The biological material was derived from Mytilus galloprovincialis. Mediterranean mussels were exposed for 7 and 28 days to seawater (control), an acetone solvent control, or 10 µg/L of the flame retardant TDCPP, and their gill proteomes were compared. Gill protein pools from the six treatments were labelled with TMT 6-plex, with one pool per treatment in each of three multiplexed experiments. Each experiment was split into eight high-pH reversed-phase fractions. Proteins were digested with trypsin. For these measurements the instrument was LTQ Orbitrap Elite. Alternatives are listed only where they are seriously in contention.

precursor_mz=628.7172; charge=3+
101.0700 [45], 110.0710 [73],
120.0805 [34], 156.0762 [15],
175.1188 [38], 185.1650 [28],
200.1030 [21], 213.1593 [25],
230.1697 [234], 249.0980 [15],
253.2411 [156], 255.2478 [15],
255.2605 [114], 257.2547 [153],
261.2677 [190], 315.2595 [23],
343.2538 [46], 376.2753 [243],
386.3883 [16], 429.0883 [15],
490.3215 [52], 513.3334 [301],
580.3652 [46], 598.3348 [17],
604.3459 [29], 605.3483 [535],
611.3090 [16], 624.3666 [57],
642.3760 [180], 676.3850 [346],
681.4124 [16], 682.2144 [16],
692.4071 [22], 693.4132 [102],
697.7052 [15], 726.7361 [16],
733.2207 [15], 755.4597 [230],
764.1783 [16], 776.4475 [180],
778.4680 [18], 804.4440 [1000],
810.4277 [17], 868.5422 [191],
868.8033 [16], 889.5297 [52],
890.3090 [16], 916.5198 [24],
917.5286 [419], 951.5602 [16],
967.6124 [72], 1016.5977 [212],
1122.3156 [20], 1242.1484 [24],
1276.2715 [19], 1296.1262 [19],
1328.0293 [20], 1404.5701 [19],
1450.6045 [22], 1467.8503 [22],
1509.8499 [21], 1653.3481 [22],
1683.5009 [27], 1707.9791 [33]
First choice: (tmt)-LFDAQIVILEHK(tmt) (confidence 0.99)
Mods: a TMT 6/10/11-plex tag on the N-terminus and a TMT 6/10/11-plex tag on K12; Chemical formula: C83[13C]8H148N18[15N]2O22; Monoisotopic mass: 1883.1286 Da; Matched intensity: 76%; Residues the ladder does not order: none
Annotation: {"b5": 804.4440, "b3": 605.3483, "b6": 917.5286, "b4": 676.3850, "y2": 513.3334, "y1": 376.2753, "whole tag": 230.1697, "y4": 755.4597, "b7": 1016.5977, "y5": 868.5422, "a5": 776.4475, "y3": 642.3760, "immonium H": 110.0710, "y6": 967.6124, "y3-H2O": 624.3666, "a6": 889.5297, "b2": 490.3215, "b1": 343.2538, "immonium Q": 101.0700, "immonium F": 120.0805, "IV-CO internal": 185.1650, "IV internal": 213.1593, "a1": 315.2595, "AQ internal": 200.1030}